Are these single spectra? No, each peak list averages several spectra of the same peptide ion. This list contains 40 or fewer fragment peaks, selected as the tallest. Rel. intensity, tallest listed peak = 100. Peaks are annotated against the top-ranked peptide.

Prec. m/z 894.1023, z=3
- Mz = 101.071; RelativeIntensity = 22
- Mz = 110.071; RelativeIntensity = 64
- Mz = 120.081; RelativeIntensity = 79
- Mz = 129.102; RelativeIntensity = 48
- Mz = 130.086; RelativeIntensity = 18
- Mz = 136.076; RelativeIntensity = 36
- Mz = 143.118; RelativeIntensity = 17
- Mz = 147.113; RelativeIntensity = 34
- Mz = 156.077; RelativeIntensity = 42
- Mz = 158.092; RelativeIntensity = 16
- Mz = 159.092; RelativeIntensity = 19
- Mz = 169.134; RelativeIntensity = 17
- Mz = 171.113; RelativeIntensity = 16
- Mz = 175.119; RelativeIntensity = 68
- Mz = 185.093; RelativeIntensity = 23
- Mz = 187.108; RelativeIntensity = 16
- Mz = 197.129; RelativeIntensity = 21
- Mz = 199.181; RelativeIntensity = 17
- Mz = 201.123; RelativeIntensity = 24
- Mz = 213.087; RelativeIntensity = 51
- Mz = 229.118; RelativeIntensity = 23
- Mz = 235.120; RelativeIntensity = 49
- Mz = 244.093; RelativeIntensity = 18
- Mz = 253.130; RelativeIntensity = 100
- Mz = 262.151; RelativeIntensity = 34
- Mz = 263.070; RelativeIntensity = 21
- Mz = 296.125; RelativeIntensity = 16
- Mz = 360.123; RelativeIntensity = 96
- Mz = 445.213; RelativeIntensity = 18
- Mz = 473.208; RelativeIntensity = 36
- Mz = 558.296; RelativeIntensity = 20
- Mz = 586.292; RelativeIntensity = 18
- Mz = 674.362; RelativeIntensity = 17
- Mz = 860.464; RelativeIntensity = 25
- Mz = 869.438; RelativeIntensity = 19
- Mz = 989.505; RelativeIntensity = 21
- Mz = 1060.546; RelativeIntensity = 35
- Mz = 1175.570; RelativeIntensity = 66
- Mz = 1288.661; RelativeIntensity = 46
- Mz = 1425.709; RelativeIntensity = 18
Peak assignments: 110.07 = immonium H, 143.12 = int. VA-CO, 158.09 = y1-NH3, 159.09 = immonium W, 171.11 = int. VA, 175.12 = y1, 185.09 = a2, 187.11 = int. SV, 201.12 = int. LD-CO, 213.09 = b2, 229.12 = int. LD, 263.07 = int. DM[Oxidation], 296.13 = b3-CH4SO, 360.12 = b3, 445.21 = a4, 473.21 = b4, 558.30 = a5, 586.29 = b5, 674.36 = y5, 860.46 = y7, 869.44 = y15++, 989.51 = y8, 1060.55 = y9, 1175.57 = y10, 1288.66 = y11, 1425.71 = y12
ID: PDM[Oxidation]LLLDEPTNHLDAESVAWLER (near certain, 99%)
Modified residues: oxidation on M3
Molecular formula: C117H182N30O40S
Share of listed intensity explained: 60%
Bond coverage: 13 of 22
Protein match: Energy-dependent translational throttle protein EttA (ettA, P0A9W3)
Order taken from the database: P1-D2, L6-E8, P9-N11, S17-V18, A19-E22

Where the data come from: Sample from Escherichia coli. Acquired with HCD fragmentation.